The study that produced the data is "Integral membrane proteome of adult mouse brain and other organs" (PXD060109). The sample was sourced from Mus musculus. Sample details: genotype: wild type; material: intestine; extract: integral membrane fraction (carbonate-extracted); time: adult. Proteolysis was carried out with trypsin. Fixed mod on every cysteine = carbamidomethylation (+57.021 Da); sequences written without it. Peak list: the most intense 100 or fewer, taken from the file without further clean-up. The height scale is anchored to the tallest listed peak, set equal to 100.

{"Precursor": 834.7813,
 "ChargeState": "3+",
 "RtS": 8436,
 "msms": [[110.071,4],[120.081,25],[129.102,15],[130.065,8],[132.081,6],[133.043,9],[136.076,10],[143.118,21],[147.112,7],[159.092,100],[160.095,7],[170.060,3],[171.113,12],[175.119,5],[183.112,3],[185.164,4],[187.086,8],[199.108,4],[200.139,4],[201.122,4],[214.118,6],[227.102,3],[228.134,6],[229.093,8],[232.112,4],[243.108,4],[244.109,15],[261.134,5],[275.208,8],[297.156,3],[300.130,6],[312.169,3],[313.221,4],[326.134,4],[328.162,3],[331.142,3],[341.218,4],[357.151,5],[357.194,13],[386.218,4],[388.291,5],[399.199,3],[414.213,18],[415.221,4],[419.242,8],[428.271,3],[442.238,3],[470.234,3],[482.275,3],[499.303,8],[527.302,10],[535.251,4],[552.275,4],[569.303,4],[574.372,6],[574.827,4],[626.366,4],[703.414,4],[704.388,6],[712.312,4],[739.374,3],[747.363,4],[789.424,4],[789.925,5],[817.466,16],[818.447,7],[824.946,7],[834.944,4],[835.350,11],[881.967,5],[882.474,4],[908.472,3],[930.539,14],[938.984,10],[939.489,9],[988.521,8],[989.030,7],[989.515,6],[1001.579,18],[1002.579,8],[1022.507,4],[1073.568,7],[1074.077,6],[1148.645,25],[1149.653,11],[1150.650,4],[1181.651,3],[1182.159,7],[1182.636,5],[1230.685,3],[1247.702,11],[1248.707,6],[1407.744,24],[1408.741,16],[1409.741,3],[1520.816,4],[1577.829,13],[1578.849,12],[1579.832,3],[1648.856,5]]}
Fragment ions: F immonium at 120.08, y1-H2O at 129.10, C(cam) immonium at 133.04, a2 at 143.12, y1 at 147.11, W immonium at 159.09, W immonium isotope at 160.10, b2 at 171.11, int. IN-CO at 200.14, int. VN at 214.12, int. IN at 228.13, int. NN at 229.09, int. NAG at 243.11, int. WG at 244.11, y2 at 275.21, int. NNA at 300.13, int. VNN at 328.16, int. GIC at 331.14, int. NNAG at 357.15, b3 at 357.19, a4 at 386.22, y3 at 388.29, int. VNNA at 399.20, b4 at 414.21, a5 at 499.30, b5 at 527.30, y4 at 574.37, y9^2 at 574.83, b6 at 626.37, y5 at 703.41, y13^2 at 789.42, y13^2 isotope at 789.93, y6 at 817.47, y14^2 at 824.95, y15^2 at 881.97, y15^2 isotope at 882.47, b9-NH3 at 908.47, y7 at 930.54, y16^2 at 938.98, y16^2 isotope at 939.49, y17^2 at 988.52, y17^2 isotope at 989.03, y8 at 1001.58, y8 isotope at 1002.58, y19^2 at 1073.57, y19^2 isotope at 1074.08, y9 at 1148.65, y9 isotope at 1149.65, y9 2nd isotope at 1150.65, y10-NH3 at 1230.69, y10 at 1247.70, y10 isotope at 1248.71, y11 at 1407.74, y11 isotope at 1408.74, y11 2nd isotope at 1409.74, y12 at 1520.82, y13 at 1577.83
Putative IDs:
* GLWGLVNNAGICVFAINEWLKK (99%)
Chemical formula: C117H180N30O29S
Theoretical neutral mass: 2501.3253 Da
Mass error: -1.3 ppm
Matched intensity: 74%
Backbone bonds with an ion: 20 of 21
Source protein: Retinol dehydrogenase 7 (Rdh7, O88451)
Residues the ladder does not order: G1-L2